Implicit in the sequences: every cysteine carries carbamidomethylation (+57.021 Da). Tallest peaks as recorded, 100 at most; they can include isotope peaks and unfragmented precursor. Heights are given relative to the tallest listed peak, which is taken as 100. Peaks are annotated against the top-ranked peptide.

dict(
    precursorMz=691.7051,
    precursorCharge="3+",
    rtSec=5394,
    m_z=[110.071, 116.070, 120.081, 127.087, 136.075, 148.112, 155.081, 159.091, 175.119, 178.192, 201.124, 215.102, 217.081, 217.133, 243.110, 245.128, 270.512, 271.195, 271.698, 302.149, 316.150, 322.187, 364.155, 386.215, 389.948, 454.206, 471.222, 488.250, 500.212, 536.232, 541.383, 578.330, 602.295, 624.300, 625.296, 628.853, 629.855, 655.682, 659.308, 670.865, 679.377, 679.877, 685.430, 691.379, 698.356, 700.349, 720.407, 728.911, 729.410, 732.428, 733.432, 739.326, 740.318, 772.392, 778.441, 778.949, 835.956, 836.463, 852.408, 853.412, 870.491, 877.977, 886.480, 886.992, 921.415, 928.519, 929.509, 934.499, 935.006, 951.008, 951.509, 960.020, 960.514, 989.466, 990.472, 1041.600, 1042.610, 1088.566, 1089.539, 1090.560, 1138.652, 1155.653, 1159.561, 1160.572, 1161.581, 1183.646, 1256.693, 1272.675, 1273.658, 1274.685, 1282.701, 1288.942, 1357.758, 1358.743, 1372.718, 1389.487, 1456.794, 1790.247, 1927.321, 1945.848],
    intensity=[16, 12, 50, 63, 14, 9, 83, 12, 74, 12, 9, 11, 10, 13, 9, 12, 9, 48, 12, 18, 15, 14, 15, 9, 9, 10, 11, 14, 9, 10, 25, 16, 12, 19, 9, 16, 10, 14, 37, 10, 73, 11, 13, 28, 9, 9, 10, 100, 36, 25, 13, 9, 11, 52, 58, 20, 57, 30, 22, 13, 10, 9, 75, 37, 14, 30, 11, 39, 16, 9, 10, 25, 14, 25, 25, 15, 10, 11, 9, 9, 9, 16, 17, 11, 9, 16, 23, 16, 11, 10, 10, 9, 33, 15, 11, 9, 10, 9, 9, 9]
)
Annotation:
mz,ion
175.12,y1
488.25,y4
602.30,y5
659.31,y6
772.39,y7
928.52,y8
1041.60,y9
1155.65,y10
578.33,y10^2
1256.69,y11
628.85,y11^2
1357.76,y12
679.38,y12^2
1456.79,y13
728.91,y13^2
778.44,y14^2
835.96,y15^2
886.48,y16^2
960.02,y17^2
155.08,b2
302.15,b3
471.22,y4-NH3
670.87,y12-NH3^2
720.41,y13-NH3^2
877.98,y16-NH3^2
951.01,y17-H2O^2
500.21,b5-H2O
698.36,b7-H2O
127.09,a2
201.12,int. VT
215.10,int. DV
217.08,int. TD
217.13,int. PF-CO
245.13,int. PF
316.15,int. TDV
120.08,F immonium
679.88,y12^2 M+1
729.41,y13^2 M+1
778.95,y14^2 M+1
836.46,y15^2 M+1
951.51,y17-H2O^2 M+1
960.51,y17^2 M+1
1042.61,y9 M+1
Putative peptide: GPFTDVVTTNLK[Dimethyl]LGNPTDR (0.90)
Modifications: dimethylation on K12 | Matched intensity: 60% | Cleavages seen: 15 of 18 | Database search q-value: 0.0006 | From protein: Vesicle-associated membrane protein-associated protein B (Vapb, Q9QY76) | Residues: 20-38 | Protein's organism: Mus musculus | Observed mass: 2072.093 Da | Residues whose order the peaks leave open: G1-P2, P16-D18

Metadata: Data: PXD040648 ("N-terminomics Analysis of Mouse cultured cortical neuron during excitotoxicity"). The origin of the sample is Mus musculus. RIPA lysates, acetone precipitation, reduction/alkylation, light/heavy formaldehyde dimethylation, 1:1 mixing, trypsin digestion, polyglycerol-aldehyde negative selection of N-terminal peptides (TAILS), SDB-RPS desalting, fractionation, LC-MS/MS on LTQ-Orbitrap. The sample: strain: C57BL/6; material: primary cortical neurons (embryonic, 7 days in vitro); medium: neurobasal medium with B27; extract: N-terminal peptide enrichment (TAILS); fraction: fraction 2. Protein cleavage by trypsin. Instrument and fragmentation method: LTQ Orbitrap, HCD.